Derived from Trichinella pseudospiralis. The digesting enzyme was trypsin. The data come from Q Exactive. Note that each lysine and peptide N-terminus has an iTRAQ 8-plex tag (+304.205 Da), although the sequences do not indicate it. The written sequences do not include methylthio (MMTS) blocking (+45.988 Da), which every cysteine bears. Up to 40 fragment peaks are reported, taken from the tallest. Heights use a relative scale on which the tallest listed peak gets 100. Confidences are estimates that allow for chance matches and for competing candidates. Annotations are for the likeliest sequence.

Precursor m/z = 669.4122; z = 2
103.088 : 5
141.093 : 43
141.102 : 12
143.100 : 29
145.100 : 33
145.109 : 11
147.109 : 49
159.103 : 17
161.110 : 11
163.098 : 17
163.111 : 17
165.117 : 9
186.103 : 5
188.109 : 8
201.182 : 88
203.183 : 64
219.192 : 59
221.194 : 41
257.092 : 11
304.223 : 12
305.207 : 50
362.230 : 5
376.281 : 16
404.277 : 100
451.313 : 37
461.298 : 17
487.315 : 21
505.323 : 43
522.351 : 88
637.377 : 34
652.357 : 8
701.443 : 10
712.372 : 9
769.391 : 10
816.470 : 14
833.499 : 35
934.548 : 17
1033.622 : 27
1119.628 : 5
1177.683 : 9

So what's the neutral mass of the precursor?
Neutral mass = 2 × (m/z − 1.00728) = 1336.810 Da.

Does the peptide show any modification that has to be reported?
Yes. Modification(s): deamidation on N5.

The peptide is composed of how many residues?
It has 7 residues.

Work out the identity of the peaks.
451.313  y1+
522.351  y2+
637.377  y3+
833.499  y5+
934.548  y6+
404.277  b1+
505.323  b2+
701.443  b4+
816.470  b5+
487.315  b2-H2O+
376.281  a1+
305.207  whole tag

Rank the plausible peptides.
{"VTPVN[Deamidated]AK": "99%"}

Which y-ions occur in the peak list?
y1, y2, y3, y5 and y6.

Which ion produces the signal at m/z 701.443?
m/z: 701.443 | Ion: b4+ | Description: the first 4 residues (VTPV), charge 1+